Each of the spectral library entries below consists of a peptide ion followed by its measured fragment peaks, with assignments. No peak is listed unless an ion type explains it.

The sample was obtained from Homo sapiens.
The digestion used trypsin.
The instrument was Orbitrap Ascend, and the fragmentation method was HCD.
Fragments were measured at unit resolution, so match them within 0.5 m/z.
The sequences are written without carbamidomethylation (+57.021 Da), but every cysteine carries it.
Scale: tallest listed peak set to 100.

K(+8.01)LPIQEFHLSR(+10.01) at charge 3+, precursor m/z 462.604
185.0	22	y1
232.1	15	b2-H2O
250.2	20	b2
272.1	10	y2
385.2	22	y3
501.3	10	b8^2+
520.3	16	y8^2+
522.3	30	y4
523.3	8	y4 isotope
568.9	89	y9^2+
625.5	10	y10^2+
669.5	35	y5
670.4	7	y5 isotope
780.5	8	y6-H2O
798.5	50	y6
799.5	8	y6 isotope
926.5	100	y7
927.4	13	y7 isotope
1039.6	25	y8
1040.6	7	y8 isotope
Conf.: 0.99

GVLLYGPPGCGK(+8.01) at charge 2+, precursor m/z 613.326
129.1	20	a2
136.1	10	imm. Y
155.2	9	y1
157.0	9	b2
252.1	6	b3-H2O
270.1	48	b3
355.3	11	a4
372.2	10	y3
383.2	8	b4
412.2	4	y4-NH3
429.2	5	y4
518.3	6	a5
526.3	30	y5
527.2	5	y5 isotope
604.3	59	precursor-H2O^2+
623.4	75	y6
624.3	7	y6 isotope
680.3	100	y7
681.3	4	y7 isotope
843.4	87	y8
844.4	6	y8 isotope
956.5	24	y9
1069.6	4	y10
Conf.: 0.99

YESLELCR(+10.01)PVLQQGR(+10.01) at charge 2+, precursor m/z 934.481
185.1	16	y1
242.1	7	y2
265.1	13	a2
293.0	11	b2
362.1	8	b3-H2O
380.1	22	b3
465.2	10	a4
481.3	15	y4-NH3
493.2	7	b4
498.3	14	y4
567.2	7	y9^2+
594.3	11	a5 or y5-NH3
623.9	46	y10^2+
788.4	98	y13^2+
807.5	63	y7
808.6	12	y7 isotope
925.6	100	precursor-H2O^2+
955.6	9	y8-H2O
1061.4	21	b8
1228.7	23	y10-H2O
1257.5	10	b10
1342.7	7	a11
1357.7	16	y11-H2O
1470.8	12	y12-H2O or a12
1498.6	11	b12
1557.8	8	y13-H2O
1683.9	7	b14
Conf.: 0.99

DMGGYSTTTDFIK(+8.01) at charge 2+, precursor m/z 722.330
136.0	46	imm. Y
155.1	8	y1
219.0	62	a2
247.1	29	b2
286.1	12	b3-H2O
304.0	10	b3
343.1	9	b4-H2O
361.1	27	b4
415.3	21	y3
530.3	25	y4
631.4	20	y5
713.3	10	precursor-H2O^2+
732.4	24	y6
833.5	32	y7
920.5	100	y8
1083.6	22	y9
1140.6	31	y10
1197.6	76	y11
Conf.: 0.99

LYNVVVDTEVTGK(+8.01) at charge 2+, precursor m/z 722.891
136.0	50	imm. Y
249.1	53	a2
277.1	35	b2
313.2	38	y3
391.1	49	b3
412.2	22	y4
462.3	20	a4
490.3	24	b4
572.3	25	b5-NH3
642.4	23	y6
757.4	56	y7
758.5	28	y7 isotope
856.5	75	y8
887.5	20	b8-NH3
955.6	100	y9
1054.6	34	y10
1168.6	37	y11
Conf.: 0.99